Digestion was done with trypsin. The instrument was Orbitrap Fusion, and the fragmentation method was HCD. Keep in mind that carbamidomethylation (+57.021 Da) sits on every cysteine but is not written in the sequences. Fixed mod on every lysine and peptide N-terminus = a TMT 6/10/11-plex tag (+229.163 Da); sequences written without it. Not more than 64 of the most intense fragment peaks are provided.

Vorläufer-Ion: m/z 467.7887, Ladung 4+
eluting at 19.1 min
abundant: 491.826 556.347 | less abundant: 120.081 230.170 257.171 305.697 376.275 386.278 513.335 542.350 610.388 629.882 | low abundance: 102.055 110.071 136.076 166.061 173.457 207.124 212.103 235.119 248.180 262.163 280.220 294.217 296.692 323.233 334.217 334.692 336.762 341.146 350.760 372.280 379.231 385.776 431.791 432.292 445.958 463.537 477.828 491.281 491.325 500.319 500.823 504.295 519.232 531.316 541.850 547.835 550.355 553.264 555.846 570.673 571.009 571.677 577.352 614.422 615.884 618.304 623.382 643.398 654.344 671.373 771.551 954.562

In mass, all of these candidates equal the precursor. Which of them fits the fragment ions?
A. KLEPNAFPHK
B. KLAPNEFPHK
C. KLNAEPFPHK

B, peptide KLAPNEFPHK. How many b and y ions does each candidate match? 10 for A, 13 for B and 10 for C.

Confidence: very high
Fragment assignments: Imm-E = 102.06; Imm-H = 110.07; Imm-F = 120.08; internal PH-CO = 207.12; internal PN = 212.10; intact tag = 230.17; internal PH = 235.12; y2++ = 257.17; b1++ = 294.22; y3++ = 305.70; internal PNE = 341.15; b2++ = 350.76; y1 = 376.28; y4++ = 379.23; b3++ = 386.28; precursor-NH3++++ = 463.54; b5++ = 491.83; y2 = 513.34; b6-NH3++ = 547.84; b6++ = 556.35; y3 = 610.39; precursor+++ = 623.38; b7++ = 629.88; b3 = 771.55